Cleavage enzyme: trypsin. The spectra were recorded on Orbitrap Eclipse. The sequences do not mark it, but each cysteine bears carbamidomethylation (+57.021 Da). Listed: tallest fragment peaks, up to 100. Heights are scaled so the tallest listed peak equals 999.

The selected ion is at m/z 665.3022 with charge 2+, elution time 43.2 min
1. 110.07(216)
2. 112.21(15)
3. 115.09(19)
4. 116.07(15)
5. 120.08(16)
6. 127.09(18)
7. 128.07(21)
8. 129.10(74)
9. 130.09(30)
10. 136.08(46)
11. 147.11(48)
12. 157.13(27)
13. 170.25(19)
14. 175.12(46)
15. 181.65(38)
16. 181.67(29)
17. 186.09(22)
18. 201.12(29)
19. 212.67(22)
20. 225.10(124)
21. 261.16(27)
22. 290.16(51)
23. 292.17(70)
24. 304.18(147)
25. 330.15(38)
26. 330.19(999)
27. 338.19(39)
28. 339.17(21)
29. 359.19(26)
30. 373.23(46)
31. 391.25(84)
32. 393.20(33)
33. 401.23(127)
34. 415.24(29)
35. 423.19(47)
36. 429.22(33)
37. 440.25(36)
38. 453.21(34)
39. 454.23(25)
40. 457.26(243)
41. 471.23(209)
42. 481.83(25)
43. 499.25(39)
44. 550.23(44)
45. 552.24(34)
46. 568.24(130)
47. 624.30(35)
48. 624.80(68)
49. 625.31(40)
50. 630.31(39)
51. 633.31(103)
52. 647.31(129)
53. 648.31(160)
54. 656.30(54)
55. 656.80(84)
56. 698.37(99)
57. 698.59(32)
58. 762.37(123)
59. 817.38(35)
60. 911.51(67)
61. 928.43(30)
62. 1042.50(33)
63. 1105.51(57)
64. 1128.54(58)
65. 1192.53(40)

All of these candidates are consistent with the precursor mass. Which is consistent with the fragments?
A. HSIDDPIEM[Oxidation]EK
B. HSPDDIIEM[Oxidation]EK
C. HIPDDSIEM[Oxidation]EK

A (HSIDDPIEM[Oxidation]EK). Looking at matched b and y ions, we get 10 for A, 6 for B and 4 for C.

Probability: 99%
Fragment matches:
- immonium H, 110.07
- y1-H2O, 129.10
- y1-NH3, 130.09
- y1, 147.11
- b2, 225.10
- b3, 338.19
- y3-CH4SO, 359.19
- y3, 423.19
- b4, 453.21
- b5-H2O, 550.23
- y4, 552.24
- b5, 568.24
- y5-H2O, 647.31
- parent-H2O++, 656.30
- parent-H2O++ isotope, 656.80
- y6-CH4SO, 698.37
- y6, 762.37
- y8-CH4SO, 928.43
- y9, 1105.51
- y10-CH4SO, 1128.54
- y10, 1192.53